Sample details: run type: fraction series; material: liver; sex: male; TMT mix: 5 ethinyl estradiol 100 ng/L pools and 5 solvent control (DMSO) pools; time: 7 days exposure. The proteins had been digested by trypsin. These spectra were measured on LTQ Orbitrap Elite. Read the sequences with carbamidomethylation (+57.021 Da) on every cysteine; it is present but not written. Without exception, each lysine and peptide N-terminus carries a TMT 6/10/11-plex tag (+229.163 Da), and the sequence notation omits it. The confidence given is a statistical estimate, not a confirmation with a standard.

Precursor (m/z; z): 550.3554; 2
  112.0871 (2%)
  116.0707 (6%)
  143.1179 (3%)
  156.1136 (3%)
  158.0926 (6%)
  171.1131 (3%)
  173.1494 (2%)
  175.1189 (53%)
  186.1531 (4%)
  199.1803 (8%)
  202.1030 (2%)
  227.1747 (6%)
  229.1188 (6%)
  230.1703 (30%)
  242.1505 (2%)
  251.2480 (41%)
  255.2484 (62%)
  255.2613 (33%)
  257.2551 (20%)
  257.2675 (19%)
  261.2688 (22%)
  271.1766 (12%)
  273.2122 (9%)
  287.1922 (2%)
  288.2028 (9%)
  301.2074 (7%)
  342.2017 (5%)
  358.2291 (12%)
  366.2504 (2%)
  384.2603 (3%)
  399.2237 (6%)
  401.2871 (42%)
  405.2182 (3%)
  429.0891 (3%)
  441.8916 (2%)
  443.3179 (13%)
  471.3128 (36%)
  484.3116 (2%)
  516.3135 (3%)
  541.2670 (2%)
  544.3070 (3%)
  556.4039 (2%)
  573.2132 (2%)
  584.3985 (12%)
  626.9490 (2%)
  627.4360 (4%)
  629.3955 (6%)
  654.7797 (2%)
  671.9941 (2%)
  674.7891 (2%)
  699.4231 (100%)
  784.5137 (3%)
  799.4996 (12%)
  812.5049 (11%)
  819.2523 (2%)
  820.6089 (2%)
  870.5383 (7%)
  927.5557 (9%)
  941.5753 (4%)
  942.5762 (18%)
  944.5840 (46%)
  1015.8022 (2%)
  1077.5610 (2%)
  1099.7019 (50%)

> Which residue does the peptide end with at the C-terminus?
Residue: arginine (R).

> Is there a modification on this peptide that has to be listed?
None to report.

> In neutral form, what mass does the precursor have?
1098.696 Da, i.e. (m/z − 1.00728) × 2.

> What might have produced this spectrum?
AGILDLLR
ID confidence: secure

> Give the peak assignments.
112.09 is imm R-NH3 | 143.12 is internal GI-CO | 158.09 is y1-NH3 | 171.11 is internal GI | 175.12 is y1 | 199.18 is internal IL-CO | 227.17 is internal IL | 229.12 is internal LD | 230.17 is intact tag | 271.18 is y2-NH3 | 273.21 is a1 | 288.20 is y2 | 301.21 is b1 | 342.20 is internal ILD | 358.23 is b2 | 384.26 is y3-NH3 | 399.22 is internal GILD | 401.29 is y3 | 443.32 is a3 | 471.31 is b3 | 516.31 is y4 | 556.40 is a4 | 584.40 is b4 | 629.40 is y5 | 699.42 is b5 | 784.51 is a6 | 799.50 is y7 | 812.50 is b6 | 1099.70 is precursor

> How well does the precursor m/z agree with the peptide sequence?
Since the calculated m/z is 550.3555, the error works out to -0.1 ppm.

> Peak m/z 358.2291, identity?
Peak at m/z 358.2291, assigned b2: the first 2 residues (AG), charge 1+.

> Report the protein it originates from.
Histamine N-methyltransferase (A0A3Q2DCM0), residues 260 to 267.